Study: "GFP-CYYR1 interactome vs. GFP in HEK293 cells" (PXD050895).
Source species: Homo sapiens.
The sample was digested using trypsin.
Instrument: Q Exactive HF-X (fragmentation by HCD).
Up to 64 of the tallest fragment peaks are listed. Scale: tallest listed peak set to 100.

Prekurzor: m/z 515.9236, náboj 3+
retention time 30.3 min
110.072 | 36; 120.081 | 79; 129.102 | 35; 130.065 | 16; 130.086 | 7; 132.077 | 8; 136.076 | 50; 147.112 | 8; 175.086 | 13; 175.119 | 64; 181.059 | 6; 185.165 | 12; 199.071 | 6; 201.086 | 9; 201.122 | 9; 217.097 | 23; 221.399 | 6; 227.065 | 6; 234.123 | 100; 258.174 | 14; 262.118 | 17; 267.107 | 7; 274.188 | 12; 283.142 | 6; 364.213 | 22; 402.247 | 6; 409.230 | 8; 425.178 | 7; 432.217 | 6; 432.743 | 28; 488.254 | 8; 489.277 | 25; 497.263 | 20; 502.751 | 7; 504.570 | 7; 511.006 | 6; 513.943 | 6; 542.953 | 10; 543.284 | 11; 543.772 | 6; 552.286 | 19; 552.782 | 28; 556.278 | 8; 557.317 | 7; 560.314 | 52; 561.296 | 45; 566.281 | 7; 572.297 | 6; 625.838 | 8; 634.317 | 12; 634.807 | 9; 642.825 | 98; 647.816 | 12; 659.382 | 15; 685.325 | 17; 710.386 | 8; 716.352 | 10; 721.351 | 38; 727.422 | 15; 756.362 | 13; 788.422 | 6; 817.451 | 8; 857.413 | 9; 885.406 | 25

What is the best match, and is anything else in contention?
NFYQEHPDLARR
Reliability: 0.99

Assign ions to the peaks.
234.123 [a2+], 642.825 [y10++], 120.081 [imm(F)], 175.119 [y1+], 136.076 [imm(Y)], 561.296 [y9++], 110.072 [imm(H)], 552.782 [y9-NH3++], 432.743 [y7++], 364.213 [y6++], 497.263 [y8++], 552.286 [y9-H2O++], 262.118 [b2+], 727.422 [y6+], 258.174 [y4++], 634.317 [y10-NH3++], 716.352 [y11++], 488.254 [y8-H2O++], 710.386 [y6-NH3+], 425.178 [b3+], 267.107 [int EH]

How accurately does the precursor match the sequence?
The calculated m/z equals 515.9234; accordingly, the error equals +0.4 ppm.

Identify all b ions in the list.
b2 and b3.

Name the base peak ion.
For m/z 234.123, the assignment is a2+: the first 2 residues (NF), charge 1+, minus CO.